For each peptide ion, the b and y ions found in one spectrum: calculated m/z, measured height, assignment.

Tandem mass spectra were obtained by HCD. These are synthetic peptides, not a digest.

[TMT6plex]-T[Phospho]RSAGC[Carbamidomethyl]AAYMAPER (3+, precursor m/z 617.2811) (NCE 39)
175.119 999 y1
201.111 50 y3++
284.146 40 b2++
304.162 30 y2
327.662 30 b3++
363.181 30 b4++
401.214 410 y3
411.184 30 b1
471.707 170 b6++
472.251 420 y4
507.225 160 b7++
534.734 30 y9++
542.744 240 b8++
567.285 30 b2
603.292 649 y5
624.276 140 b9++
689.796 30 b10++
720.330 40 y13++
766.355 569 y6
837.392 310 y7
908.429 130 y8
1068.460 40 y9
1125.482 40 y10

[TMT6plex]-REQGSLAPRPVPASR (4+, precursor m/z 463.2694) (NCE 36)
175.119 380 y1
193.639 71 b1++
215.624 119 y4++
258.161 71 b2++
262.151 48 y2
313.685 48 y6++
322.190 48 b3++
333.188 71 y3
394.217 166 b5++
408.905 571 b9+++
430.241 904 y4
440.262 404 y8++
441.256 95 b10+++
450.759 357 b6++
474.279 238 b11+++
475.780 452 y9++
486.277 999 b7++
506.630 95 b12+++
515.314 143 b2
529.309 71 y5
530.309 238 b13+++
532.322 333 y10++
534.804 48 b8++
559.320 238 b14+++
575.838 238 y11++
604.349 951 y12++
626.362 975 y6
668.378 95 y13++
710.915 24 b11++
732.900 71 y14++
787.426 24 b5
900.510 48 b6
971.547 119 b7

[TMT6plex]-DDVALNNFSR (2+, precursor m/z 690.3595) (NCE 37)
175.119 529 y1
262.151 100 y2
345.197 340 b1
409.219 90 y3
460.224 999 b2
523.262 100 y4
559.292 460 b3
630.330 909 b4
637.305 100 y5
743.414 480 b5
750.389 110 y6
821.426 250 y7
857.457 350 b6
920.495 639 y8
971.500 290 b7
1035.522 380 y9
1118.568 50 b8

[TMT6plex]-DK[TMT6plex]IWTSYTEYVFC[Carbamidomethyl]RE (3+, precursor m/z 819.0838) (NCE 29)
148.060 30 y1
304.162 60 y2
345.197 360 b1
351.731 230 b2++
408.273 539 b3++
464.192 120 y3
501.313 769 b4++
551.837 709 b5++
595.353 659 b6++
611.261 350 y4
676.884 370 b7++
702.455 60 b2
710.329 250 y5
727.408 340 b8++
791.930 999 b9++
815.539 80 b3
922.995 200 b11++
1002.435 170 y7
1056.027 150 y14++
1076.545 70 b13++
1103.483 310 y8
1266.546 140 y9
1353.578 160 y10
1454.626 140 y11
1640.705 70 y12

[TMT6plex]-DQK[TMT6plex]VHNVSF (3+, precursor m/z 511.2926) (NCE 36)
166.086 70 y1
253.118 60 y2
345.197 50 b1
415.760 320 b3++
465.295 999 b4++
473.256 10 b2
533.824 509 b5++
590.846 280 b6++
640.380 20 b7++
830.514 10 b3
929.582 20 b4

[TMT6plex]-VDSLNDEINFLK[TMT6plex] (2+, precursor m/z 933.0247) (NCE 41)
329.239 380 b1
376.276 719 y1
444.266 999 b2
489.360 290 y2
531.298 440 b3
636.428 170 y3
644.382 160 b4
750.471 160 y4
758.425 120 b5
863.555 60 y5
873.452 450 b6
992.598 50 y6
1002.494 300 b7
1107.625 20 y7
1115.578 70 b8
1221.668 20 y8
1229.621 90 b9
1376.690 20 b10
1421.784 10 y10

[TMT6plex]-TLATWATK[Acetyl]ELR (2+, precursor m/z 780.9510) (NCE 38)
175.119 999 y1
288.203 440 y2
331.218 749 b1
417.246 60 y3
444.302 559 b2
515.339 539 b3
587.351 90 y4
616.387 440 b4
688.399 130 y5
759.436 569 y6
802.466 250 b5
873.503 300 b6
945.515 190 y7
974.551 230 b7
1046.563 250 y8
1117.600 300 y9
1230.684 260 y10
1273.699 120 b9